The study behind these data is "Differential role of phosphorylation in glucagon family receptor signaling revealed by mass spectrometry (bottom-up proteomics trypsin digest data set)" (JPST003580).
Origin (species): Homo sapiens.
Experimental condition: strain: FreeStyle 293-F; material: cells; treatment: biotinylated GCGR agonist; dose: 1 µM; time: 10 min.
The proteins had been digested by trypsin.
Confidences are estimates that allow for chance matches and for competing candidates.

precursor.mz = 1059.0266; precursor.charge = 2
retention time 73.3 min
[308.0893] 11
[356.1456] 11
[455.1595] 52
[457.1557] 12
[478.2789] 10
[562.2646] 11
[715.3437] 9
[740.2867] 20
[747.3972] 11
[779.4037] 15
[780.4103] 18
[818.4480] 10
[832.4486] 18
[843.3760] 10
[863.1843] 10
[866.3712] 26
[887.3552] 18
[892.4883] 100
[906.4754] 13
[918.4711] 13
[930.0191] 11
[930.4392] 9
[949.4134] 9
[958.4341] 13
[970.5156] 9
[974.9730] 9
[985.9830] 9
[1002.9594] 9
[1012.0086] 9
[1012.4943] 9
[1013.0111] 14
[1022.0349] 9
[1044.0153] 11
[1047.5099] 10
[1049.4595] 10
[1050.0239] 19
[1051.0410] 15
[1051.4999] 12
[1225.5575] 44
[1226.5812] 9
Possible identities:
1. LGGHITAEIPQIFDAVFEC[Carbamidomethyl] [probable]
PTMs: carbamidomethylation on C19 | Calculated monoisotopic mass: 2116.0299 Da | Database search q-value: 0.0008 | Protein match: Exportin-1 (XPO1, O14980) | Measured neutral mass: 2116.039 Da
Fragment matches:
m/z 308.0893: y2
m/z 455.1595: y3
m/z 740.2867: y6
m/z 887.3552: y7
m/z 1225.5575: y10
m/z 478.2789: b5
m/z 779.4037: b8
m/z 892.4883: b9
m/z 1050.0239: precursor-H2O²⁺